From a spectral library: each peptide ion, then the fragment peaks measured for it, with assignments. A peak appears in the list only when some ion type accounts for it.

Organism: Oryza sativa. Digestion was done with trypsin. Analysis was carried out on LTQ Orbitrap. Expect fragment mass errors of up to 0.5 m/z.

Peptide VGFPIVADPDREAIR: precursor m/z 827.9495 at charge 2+
359.34;1188 = y3,
428.99;4487 = y7++,
470.39;598 = y4-H2O,
488.50;1598 = y4,
496.37;2347 = b5-H2O,
514.26;1179 = b5,
613.29;1324 = b6,
626.46;614 = y5-H2O,
627.42;1401 = y5-NH3,
644.43;6499 = y5,
645.51;923 = y5 M+1,
656.31;388 = a7,
676.42;1799 = y12++,
750.19;1288 = y13++,
771.33;637 = a8,
778.56;1309 = y14++,
781.43;839 = b8-H2O,
782.51;418 = b8-H2O M+1,
799.24;5122 = b8,
800.33;1642 = b8 M+1,
856.47;10000 = y7,
857.48;2810 = y7 M+1,
1011.40;1235 = b10,
1012.50;550 = b10 M+1,
1025.49;743 = y9-NH3,
1124.52;815 = y10-NH3,
1296.67;1043 = b12,
1297.73;475 = b12 M+1,
1367.59;455 = b13,
1480.68;2025 = b14,
1481.75;1069 = b14 M+1
Certainty: 0.99